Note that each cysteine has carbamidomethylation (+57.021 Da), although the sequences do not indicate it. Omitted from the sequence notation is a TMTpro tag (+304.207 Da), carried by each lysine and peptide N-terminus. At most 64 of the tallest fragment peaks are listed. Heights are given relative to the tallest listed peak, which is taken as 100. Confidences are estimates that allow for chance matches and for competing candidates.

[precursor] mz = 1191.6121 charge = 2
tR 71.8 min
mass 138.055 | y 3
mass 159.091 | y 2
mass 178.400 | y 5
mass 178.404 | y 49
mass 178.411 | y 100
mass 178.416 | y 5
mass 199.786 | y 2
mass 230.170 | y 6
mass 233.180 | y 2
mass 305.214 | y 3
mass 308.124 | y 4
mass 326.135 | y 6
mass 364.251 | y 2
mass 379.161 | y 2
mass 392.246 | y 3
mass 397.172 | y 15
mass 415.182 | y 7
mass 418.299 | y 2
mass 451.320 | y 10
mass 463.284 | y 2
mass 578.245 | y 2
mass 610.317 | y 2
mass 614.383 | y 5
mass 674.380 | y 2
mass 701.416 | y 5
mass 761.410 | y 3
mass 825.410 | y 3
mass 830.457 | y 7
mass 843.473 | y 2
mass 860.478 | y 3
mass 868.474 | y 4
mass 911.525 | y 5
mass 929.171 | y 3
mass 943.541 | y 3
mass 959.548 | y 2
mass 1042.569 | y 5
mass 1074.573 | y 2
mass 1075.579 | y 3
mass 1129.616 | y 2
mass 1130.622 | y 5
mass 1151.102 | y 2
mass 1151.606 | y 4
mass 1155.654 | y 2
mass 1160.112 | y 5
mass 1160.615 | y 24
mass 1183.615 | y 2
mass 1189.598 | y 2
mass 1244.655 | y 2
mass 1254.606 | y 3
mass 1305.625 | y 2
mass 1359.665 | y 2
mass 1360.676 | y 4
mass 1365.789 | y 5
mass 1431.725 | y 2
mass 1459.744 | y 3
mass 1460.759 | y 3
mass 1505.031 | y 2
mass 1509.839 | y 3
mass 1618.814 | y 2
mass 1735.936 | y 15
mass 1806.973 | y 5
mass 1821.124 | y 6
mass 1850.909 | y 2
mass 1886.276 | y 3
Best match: SAM[+15.9949]QSVVDDWIESYK 90%
PTMs: oxidation on M3
Formula: C93[13C]14H166N20[15N]4O34S
Monoisotopic mass: 2381.2070 Da
Backbone bonds with an ion: 12 of 14
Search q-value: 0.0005
Observed mass: 2381.210 Da
Identified fragments: 451.320 = y1, 614.383 = y2, 701.416 = y3, 830.457 = y4, 943.541 = y5, 1129.616 = y6, 1244.655 = y7, 1359.665 = y8, 392.246 = b1, 463.284 = b2, 610.317 = b3, 825.410 = b5, 674.380 = b4-64, 761.410 = b5-64, 860.478 = b6-64, 959.548 = b7-64, 1074.573 = b8-64, 1189.598 = b9-64, 364.251 = a1, 159.091 = immonium W, 305.214 = whole tag, 1075.579 = b8-64 isotope, 1360.676 = y8 isotope

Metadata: The sample analysed here came from Homo sapiens. The sample: strain: HCT116; material: cell lysate; extract: soluble fraction after 48-58 °C heat gradient; multiplexed treatments: water control, O-acetyl-ADP-ribose, ADP-ribose, nicotinamide, NAD, AMP (1 mM each). For digestion, trypsin was used. Mass spectrometer: Orbitrap Fusion Lumos. Fragmentation method: HCD.